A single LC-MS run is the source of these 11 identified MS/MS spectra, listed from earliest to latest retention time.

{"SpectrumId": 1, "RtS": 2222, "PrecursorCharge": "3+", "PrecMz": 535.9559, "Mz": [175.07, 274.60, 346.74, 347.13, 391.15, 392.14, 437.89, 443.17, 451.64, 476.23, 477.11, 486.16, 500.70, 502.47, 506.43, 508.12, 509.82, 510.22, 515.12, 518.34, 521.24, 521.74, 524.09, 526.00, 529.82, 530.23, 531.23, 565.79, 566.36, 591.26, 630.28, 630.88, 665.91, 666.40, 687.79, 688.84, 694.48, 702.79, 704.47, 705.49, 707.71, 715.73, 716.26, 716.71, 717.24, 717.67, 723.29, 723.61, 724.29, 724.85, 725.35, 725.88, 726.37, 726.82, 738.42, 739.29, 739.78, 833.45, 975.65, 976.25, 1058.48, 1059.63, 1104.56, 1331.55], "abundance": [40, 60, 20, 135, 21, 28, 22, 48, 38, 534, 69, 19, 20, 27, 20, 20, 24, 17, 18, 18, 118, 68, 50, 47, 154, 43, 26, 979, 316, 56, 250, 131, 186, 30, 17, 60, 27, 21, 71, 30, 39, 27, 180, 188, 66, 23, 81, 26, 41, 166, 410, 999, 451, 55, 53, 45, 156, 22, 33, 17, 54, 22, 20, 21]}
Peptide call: (+304.21)-SRPQELDEATR
Conf.: almost certain
Organism: Streptomyces formicae
What each peak is: 565.79 is b7(2+), 476.23 is y4, 630.28 is b8(2+), 716.71 is b10(2+), 665.91 is b9(2+), 529.82 is y9(2+), 347.13 is y3, 521.24 is y9-NH3(2+) or y9-H2O(2+), 704.47 is y6, 477.11 is y4+i, 591.26 is y5, 1058.48 is y9, 175.07 is y1, 451.64 is b5(2+), 705.49 is y6+i, 392.14 is b1, 833.45 is y7, 1059.63 is y9+i

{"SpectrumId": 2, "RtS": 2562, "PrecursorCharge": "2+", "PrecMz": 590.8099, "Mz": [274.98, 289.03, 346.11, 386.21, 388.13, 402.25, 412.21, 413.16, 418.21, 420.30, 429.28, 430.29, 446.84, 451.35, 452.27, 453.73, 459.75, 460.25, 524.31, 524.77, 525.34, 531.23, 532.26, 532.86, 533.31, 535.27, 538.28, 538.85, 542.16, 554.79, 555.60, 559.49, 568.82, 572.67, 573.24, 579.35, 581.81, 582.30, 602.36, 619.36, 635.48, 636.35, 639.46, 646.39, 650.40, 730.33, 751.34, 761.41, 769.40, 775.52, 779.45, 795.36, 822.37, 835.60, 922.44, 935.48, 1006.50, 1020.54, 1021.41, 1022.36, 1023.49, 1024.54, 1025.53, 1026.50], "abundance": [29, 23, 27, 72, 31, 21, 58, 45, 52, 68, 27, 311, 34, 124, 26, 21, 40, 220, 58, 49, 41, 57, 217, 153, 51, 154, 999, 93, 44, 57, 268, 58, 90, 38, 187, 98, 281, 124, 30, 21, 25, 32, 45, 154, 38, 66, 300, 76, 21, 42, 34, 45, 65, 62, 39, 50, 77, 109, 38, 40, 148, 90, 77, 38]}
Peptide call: (+304.21)-DDTDALAR
Conf.: almost certain
Organism: Streptomyces formicae
What each peak is: 430.29 is y4, 751.34 is b4, 581.81 is precursor-H2O(2+), 535.27 is b2, 646.39 is y6, 1006.50 is b7, 761.41 is y7, 420.30 is b1, 822.37 is b5, 935.48 is b6, 636.35 is b3

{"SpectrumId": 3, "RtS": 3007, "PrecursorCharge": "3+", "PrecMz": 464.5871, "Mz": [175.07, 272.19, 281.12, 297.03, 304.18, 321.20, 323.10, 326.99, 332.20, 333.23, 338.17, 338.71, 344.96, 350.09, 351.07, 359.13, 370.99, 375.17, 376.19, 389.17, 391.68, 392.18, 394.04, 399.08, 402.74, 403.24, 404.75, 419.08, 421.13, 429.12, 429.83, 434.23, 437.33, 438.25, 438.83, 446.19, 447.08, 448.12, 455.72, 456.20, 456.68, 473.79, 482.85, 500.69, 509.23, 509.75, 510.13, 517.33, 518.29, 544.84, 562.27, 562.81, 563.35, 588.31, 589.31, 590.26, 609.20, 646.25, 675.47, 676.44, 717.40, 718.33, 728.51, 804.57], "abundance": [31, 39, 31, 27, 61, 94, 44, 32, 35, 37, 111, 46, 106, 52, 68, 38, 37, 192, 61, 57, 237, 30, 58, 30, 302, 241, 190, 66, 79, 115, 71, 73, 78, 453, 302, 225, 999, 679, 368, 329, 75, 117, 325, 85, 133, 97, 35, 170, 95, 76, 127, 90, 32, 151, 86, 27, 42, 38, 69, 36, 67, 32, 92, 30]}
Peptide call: (+304.21)-EQLEAAAAER
Conf.: highly likely
Organism: Streptomyces formicae
What each peak is: 438.25 is b5(2+), 402.74 is b4(2+), 446.19 is y4, 375.17 is y3, 517.33 is y5, 588.31 is y6, 509.23 is b7(2+), 562.27 is b2, 473.79 is b6(2+), 429.12 is y4-NH3 or b5-H2O(2+), 338.17 is b3(2+), 544.84 is b8(2+), 434.23 is b1, 675.47 is b3, 717.40 is y7, 376.19 is y3+i, 304.18 is y2, 359.13 is y7(2+), 676.44 is b3+i, 718.33 is y7+i, 175.07 is y1, 804.57 is b4

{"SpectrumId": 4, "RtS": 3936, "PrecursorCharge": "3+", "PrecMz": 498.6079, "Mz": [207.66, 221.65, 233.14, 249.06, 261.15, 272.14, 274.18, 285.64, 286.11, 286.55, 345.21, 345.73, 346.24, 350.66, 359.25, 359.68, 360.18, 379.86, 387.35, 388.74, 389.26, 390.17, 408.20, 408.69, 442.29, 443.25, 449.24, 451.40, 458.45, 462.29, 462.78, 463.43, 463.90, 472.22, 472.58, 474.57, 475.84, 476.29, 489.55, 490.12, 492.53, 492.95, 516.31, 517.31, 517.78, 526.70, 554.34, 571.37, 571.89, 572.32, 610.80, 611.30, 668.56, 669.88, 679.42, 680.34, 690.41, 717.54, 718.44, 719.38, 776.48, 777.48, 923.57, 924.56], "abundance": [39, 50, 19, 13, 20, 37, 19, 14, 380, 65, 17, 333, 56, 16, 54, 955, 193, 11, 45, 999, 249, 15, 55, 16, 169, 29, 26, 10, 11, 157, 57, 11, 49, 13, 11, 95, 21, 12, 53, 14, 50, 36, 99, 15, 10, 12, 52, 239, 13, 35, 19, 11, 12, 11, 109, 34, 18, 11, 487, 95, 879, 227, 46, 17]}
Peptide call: (+304.21)-HEFPYEIVR
Conf.: almost certain
What each peak is: 388.74 is y6(2+), 359.68 is b3(2+), 776.48 is y6, 718.44 is b3, 286.11 is b2(2+), 571.37 is b2, 777.48 is y6+i, 442.29 is b1, 462.29 is y7(2+), 679.42 is y5, 516.31 is y4, 719.38 is b3+i, 408.20 is b4(2+), 221.65 is b1(2+), 923.57 is y7, 387.35 is y3, 680.34 is y5+i, 443.25 is b1+i, 924.56 is y7+i, 517.31 is y4+i

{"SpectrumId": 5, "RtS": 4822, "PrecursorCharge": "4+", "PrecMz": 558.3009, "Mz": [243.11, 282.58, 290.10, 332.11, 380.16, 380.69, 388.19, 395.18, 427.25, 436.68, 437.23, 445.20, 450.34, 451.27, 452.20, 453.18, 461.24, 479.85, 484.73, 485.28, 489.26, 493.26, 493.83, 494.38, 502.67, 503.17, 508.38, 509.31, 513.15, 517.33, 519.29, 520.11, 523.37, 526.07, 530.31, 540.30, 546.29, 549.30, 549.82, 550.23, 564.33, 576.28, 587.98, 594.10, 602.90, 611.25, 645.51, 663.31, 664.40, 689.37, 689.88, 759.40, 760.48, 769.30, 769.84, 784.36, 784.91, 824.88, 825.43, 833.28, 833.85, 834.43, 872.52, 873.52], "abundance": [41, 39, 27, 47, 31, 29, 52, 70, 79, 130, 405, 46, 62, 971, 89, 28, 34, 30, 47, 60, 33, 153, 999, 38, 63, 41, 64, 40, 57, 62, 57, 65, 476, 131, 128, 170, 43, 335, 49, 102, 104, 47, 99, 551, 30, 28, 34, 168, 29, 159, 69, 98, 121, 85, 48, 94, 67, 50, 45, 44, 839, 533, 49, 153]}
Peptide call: (+304.21)-DVGSPGYHFLC(+57.02)ELK(+304.21)
Conf.: almost certain
Organism: Streptomyces formicae
What each peak is: 451.27 is y1, 833.85 is b12(2+), 523.37 is y10(3+), 663.31 is b4, 689.37 is b10(2+), 760.48 is b5 or b11-H2O(2+), 564.33 is y2, 784.36 is y10(2+), 452.20 is y1+i, 769.30 is b11(2+), 519.29 is b2, 576.28 is b3, 664.40 is b4+i

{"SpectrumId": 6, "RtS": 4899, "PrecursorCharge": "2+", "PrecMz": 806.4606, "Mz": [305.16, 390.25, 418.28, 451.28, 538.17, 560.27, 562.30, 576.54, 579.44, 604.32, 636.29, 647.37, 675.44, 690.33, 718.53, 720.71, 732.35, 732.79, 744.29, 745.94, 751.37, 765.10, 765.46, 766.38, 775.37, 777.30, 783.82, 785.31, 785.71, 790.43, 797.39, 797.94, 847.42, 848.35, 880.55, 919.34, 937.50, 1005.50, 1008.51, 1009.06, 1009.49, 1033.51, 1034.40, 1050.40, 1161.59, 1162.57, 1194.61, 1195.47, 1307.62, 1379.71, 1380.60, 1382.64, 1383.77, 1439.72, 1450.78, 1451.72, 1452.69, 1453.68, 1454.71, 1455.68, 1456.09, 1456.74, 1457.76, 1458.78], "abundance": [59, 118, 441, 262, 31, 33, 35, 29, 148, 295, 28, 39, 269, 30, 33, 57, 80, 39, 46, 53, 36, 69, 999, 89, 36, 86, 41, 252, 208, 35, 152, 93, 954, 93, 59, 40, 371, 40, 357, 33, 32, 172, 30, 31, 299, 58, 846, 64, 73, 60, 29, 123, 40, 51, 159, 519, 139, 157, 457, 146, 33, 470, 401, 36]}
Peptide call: (+304.21)-LWAGDWQK(+304.21)
Conf.: almost certain
Organism: Streptomyces formicae
What each peak is: 765.46 is y3, 847.42 is b5, 1194.61 is y7, 418.28 is b1, 937.50 is y5, 1008.51 is y6, 1161.59 is b7, 604.32 is b2, 675.44 is b3, 451.28 is y1, 1033.51 is b6, 797.39 is precursor-H2O(2+), 579.44 is y2, 390.25 is a1, 848.35 is b5+i, 766.38 is y3+i, 732.35 is b4, 1195.47 is y7+i, 880.55 is y4, 1162.57 is b7+i, 1005.50 is a6, 647.37 is a3, 562.30 is y2-NH3, 1034.40 is b6+i

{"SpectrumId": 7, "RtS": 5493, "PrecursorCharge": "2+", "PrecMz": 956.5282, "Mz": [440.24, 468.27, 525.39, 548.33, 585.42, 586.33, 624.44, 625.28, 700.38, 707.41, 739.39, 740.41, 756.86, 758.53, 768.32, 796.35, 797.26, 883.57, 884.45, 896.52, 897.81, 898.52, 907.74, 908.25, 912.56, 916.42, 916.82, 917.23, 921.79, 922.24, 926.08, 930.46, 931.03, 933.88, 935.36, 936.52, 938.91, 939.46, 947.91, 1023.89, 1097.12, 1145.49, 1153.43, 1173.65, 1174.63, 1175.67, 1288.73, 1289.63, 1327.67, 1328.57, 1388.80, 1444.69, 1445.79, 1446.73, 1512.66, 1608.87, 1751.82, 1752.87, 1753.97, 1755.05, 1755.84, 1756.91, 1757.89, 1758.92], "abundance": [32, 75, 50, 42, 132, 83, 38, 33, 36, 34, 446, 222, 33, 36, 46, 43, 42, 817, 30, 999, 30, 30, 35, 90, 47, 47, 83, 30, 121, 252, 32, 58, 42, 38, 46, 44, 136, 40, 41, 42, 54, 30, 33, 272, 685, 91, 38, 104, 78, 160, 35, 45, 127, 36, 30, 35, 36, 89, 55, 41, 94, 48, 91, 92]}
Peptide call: (+304.21)-YGVDGPGYVDLALLR
Conf.: highly likely
Organism: Streptomyces formicae
What each peak is: 739.39 is b4, 1173.65 is y11, 740.41 is b4+i, 585.42 is y5, 1327.67 is b10, 468.27 is b1, 525.39 is b2, 768.32 is a5, 1444.69 is y14, 796.35 is b5, 1288.73 is y12, 624.44 is b3, 700.38 is y6, 440.24 is a1

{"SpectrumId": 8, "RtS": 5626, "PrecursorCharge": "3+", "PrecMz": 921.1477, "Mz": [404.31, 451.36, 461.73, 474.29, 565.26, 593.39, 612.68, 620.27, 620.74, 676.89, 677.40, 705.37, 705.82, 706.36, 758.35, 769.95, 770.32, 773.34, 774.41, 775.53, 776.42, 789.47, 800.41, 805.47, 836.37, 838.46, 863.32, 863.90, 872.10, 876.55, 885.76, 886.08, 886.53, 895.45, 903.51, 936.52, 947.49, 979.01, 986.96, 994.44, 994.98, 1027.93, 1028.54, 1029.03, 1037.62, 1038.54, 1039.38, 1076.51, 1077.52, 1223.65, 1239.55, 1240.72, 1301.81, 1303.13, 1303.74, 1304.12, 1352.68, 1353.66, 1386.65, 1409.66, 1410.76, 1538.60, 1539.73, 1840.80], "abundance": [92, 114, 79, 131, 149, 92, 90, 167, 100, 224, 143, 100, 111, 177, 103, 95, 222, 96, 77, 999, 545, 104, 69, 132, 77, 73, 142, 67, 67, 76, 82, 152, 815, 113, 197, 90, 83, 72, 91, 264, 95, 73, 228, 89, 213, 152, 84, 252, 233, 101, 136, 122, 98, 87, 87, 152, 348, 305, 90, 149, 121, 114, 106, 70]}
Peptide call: (+304.21)-VGTGGEAAEYIGEWDFPLNK(+304.21)
Conf.: almost certain
Organism: Streptomyces formicae
What each peak is: 775.53 is y4, 776.42 is y4+i, 1352.68 is y8 or b11, 994.44 is b16(2+), 1076.51 is b9, 676.89 is b11(2+) or y8(2+), 770.32 is b13(2+), 1037.62 is y6, 620.27 is b10(2+), 1038.54 is y6+i, 565.26 is y2, 1409.66 is y9 or b12, 863.32 is b14(2+), 1239.55 is b10, 805.47 is b6, 1240.72 is b10+i, 451.36 is y1, 1538.60 is b13, 1539.73 is b13+i, 758.35 is y4-NH3, 1223.65 is y7, 705.37 is b12(2+) or y9(2+), 404.31 is b1, 947.49 is b8, 461.73 is y5(2+), 876.55 is b7, 979.01 is y14(2+)

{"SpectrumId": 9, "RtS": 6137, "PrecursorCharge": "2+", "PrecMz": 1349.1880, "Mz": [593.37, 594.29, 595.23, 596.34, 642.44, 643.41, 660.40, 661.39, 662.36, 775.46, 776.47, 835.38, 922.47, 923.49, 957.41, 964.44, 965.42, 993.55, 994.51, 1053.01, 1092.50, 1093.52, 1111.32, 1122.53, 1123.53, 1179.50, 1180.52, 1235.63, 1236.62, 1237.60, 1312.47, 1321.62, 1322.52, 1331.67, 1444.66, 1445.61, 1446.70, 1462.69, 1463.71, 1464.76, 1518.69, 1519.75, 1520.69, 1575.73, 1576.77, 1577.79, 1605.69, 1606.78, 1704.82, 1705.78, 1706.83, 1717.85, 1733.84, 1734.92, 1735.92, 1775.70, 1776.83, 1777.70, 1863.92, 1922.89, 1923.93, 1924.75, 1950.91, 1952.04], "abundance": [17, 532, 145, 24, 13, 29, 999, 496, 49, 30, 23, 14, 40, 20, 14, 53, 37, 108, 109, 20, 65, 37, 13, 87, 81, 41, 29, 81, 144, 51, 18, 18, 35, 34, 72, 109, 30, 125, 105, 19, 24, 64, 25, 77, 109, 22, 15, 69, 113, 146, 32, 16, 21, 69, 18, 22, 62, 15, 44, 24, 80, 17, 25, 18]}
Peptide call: (+304.21)-SSDPGSEQSGLLLEAFDPQLFR
Conf.: almost certain
Organism: Streptomyces formicae
What each peak is: 660.40 is y5, 594.29 is b3, 661.39 is y5+i, 1705.78 is b14+i, 595.23 is b3+i, 1236.62 is b10, 1462.69 is b12, 1704.82 is b14, 1445.61 is b12-NH3, 993.55 is y8, 1463.71 is b12+i, 1122.53 is y9, 1235.63 is y10, 1575.73 is b13, 1092.50 is b8, 964.44 is b7, 1237.60 is b10+i, 1179.50 is b9, 922.47 is y7, 1093.52 is b8+i, 965.42 is b7+i, 1446.70 is b12-NH3+i, 775.46 is y6, 1180.52 is b9+i, 643.41 is y5-NH3, 1518.69 is y13, 1922.89 is b16, 1733.84 is y15, 923.49 is y7+i, 835.38 is b6

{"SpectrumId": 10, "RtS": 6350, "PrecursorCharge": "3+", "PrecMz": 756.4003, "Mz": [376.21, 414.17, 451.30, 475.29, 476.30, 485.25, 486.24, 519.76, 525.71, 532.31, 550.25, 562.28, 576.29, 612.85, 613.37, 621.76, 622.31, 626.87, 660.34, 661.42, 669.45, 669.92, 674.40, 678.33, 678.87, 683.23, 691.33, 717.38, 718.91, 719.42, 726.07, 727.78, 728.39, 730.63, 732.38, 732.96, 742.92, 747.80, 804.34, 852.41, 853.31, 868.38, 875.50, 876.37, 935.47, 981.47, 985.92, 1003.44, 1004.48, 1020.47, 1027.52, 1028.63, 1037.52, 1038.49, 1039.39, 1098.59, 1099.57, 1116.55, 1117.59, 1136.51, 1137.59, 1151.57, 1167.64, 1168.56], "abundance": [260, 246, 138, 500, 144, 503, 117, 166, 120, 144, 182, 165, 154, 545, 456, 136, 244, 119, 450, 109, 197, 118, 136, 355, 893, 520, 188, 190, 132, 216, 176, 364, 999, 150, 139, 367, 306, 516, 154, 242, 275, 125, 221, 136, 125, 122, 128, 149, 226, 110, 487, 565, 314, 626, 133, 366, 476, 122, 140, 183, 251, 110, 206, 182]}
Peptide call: (+304.21)-AMEMTIGILQALEYSHR
Conf.: almost certain
Organism: Streptomyces formicae
What each peak is: 1038.49 is b7, 376.21 is b1, 875.50 is y7, 691.33 is y5, 562.28 is y4, 804.34 is y6, 576.29 is b8(2+), 1003.44 is y8, 732.38 is b11(2+), 876.37 is y7+i, 1039.39 is b7+i, 868.38 is b5, 981.47 is b6, 1116.55 is y9, 1020.47 is b7-H2O, 1151.57 is b8

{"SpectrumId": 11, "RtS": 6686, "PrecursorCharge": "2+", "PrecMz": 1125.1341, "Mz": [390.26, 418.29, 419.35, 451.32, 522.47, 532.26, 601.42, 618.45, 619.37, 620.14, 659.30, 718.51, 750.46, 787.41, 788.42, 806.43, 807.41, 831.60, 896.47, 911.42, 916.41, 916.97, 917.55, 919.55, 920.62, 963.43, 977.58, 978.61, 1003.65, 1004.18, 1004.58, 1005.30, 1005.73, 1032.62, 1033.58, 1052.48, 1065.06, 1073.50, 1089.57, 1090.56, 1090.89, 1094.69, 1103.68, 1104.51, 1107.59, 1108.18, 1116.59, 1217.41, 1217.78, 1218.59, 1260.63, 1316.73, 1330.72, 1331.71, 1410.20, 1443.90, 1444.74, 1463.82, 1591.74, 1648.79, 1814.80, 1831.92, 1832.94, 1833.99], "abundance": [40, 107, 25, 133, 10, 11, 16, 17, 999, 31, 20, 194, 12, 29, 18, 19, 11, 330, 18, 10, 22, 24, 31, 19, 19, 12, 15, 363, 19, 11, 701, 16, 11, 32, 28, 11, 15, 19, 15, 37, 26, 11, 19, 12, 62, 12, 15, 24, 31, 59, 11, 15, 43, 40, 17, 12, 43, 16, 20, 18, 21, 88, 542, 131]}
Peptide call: (+304.21)-LPSGFLLTTVEQAAGWVR
Conf.: highly likely
Organism: Streptomyces formicae
What each peak is: 1004.58 is a7, 418.29 is b1, 1831.92 is y17, 1444.74 is b11-H2O, 1330.72 is y12, 1331.71 is y12+i, 390.26 is a1, 1032.62 is b7, 787.41 is y7, 419.35 is b1+i, 916.97 is y17(2+), 916.41 is y8, 1814.80 is y17-NH3

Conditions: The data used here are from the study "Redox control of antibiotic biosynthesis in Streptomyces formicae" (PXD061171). Taxonomy: Streptomyces formicae. The study examines how the formicamycin biosynthetic gene cluster in Streptomyces formicae is regulated by its pathway-specific regulators, including the redox-sensitive MarR-family repressor ForJ. Whole-cell proteomics compared wild type with a forJ deletion mutant grown on solid medium, using TMT16plex multiplexing with high-pH reversed-phase fractionation. The proteins had been digested by trypsin. Instrument = Orbitrap Eclipse; fragmentation = CID. Fragment tolerance: 0.5 m/z.